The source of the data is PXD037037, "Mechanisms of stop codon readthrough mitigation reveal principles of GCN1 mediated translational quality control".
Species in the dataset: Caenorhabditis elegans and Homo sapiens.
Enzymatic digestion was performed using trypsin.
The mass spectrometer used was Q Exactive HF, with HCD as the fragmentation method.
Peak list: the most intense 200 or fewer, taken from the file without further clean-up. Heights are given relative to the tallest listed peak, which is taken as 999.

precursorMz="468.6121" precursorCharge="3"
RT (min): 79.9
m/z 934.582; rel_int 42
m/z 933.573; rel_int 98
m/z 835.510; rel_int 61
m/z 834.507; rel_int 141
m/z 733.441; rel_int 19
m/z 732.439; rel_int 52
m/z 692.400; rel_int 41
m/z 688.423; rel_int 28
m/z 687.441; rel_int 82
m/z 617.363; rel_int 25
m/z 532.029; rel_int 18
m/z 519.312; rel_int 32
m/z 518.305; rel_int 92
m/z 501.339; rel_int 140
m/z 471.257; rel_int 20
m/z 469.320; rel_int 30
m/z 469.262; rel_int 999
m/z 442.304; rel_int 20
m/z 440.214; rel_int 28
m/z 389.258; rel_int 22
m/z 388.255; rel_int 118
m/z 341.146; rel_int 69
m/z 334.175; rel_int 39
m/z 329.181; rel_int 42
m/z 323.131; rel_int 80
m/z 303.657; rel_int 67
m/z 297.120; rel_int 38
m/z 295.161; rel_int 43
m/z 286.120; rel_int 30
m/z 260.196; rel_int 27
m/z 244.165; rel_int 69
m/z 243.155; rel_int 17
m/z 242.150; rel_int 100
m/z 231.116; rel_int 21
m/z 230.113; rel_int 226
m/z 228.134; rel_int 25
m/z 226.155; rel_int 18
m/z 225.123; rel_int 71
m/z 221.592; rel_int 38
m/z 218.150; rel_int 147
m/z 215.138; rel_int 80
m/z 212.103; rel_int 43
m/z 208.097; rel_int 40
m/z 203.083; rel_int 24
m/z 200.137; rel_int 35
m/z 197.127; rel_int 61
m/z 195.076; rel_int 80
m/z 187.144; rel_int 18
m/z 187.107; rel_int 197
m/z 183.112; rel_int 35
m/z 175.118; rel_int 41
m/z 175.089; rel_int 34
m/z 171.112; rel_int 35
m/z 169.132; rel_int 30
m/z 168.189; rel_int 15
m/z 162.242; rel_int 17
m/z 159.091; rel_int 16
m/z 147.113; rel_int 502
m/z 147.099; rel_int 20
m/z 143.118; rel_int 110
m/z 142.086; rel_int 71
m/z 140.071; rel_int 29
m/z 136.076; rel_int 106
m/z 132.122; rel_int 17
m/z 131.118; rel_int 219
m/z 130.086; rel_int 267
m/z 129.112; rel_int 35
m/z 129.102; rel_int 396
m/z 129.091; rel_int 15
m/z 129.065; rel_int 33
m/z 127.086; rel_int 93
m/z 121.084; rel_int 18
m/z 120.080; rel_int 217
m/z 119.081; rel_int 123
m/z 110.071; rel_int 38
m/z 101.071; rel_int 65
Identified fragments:
147.113 → y1 +K
218.150 → y2 +A
388.255 → y4 +GL
501.339 → y5 +L
687.441 → y6 +K[+58.0055]
834.507 → y7 +F
933.573 → y8 +V
242.150 → b2 +LQ
471.257 → b4 +TQ
129.102 → y1-H2O
130.086 → y1-NH3
200.137 → y2-H2O
225.123 → b2-NH3
329.181 → int(TQV)
101.071 → Imm-Q
120.080 → Imm-F
121.084 → Imm-F 13C
243.155 → b2 13C
389.258 → y4 13C
835.510 → y7 13C
934.582 → y8 13C
Putative peptide: LQTQVFK[+58.0055]LGLAK
Match probability: 75%
Could also be: something else 25%
Measured neutral mass: 1402.814 Da